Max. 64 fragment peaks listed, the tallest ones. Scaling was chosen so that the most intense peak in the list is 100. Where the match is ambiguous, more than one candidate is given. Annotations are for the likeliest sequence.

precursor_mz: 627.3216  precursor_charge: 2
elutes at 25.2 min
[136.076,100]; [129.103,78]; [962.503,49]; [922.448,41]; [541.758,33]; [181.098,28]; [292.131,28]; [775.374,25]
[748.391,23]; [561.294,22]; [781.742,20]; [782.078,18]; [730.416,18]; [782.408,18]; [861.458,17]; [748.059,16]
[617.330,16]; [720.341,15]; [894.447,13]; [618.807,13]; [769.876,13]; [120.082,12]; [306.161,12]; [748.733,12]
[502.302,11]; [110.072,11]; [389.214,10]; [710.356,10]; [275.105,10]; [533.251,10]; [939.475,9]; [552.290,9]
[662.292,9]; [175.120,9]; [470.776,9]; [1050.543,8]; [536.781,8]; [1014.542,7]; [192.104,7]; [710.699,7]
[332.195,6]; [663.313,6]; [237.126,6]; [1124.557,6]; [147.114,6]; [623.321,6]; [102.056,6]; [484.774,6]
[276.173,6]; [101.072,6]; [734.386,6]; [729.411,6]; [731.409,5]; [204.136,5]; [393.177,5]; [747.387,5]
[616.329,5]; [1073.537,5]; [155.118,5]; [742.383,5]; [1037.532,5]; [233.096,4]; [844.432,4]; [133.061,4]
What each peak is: 147.114: y(1) +K, 204.136: y(2) +G, 389.214: y(4) +NA, 502.302: y(5) +L, 617.330: y(6) +D, 730.416: y(7) +L, 861.458: y(8) +M, 962.503: y(9) +T, 292.131: b(2) +YQ, 393.177: b(3) +T, 129.103: y(1)-H2O, 844.432: y(8)-NH3, 1073.537: y(10)-NH3, 536.781: y(10)-H2O++, 275.105: b(2)-NH3, 618.807: parent-NH3++, 101.072: immonium Q, 136.076: immonium Y
Likeliest peptide: YQTMLDLNAGK (prob. 90%)
Formula: C54H88N14O18S; Error: +13.1 ppm; Protein: Adenylyl-sulfate reductase (DEACI_0465, A0A8S0XAH9); Organism: Acididesulfobacillus acetoxydans; Peptide ends: one end was not made by the enzyme; Order not shown by the fragments: Y1-Q2, N8-A9

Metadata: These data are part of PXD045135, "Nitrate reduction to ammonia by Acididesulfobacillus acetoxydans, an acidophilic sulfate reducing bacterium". Species: Acididesulfobacillus acetoxydans. Sample conditions: strain: DSM 29876; material: cells; medium: anoxic basal medium with glycerol and yeast extract; time: mid-exponential phase; treatment: sulfate as electron acceptor (20 mM sulfate). Protease used: trypsin. Fragmentation was carried out by HCD, with Orbitrap Exploris 480 as the instrument.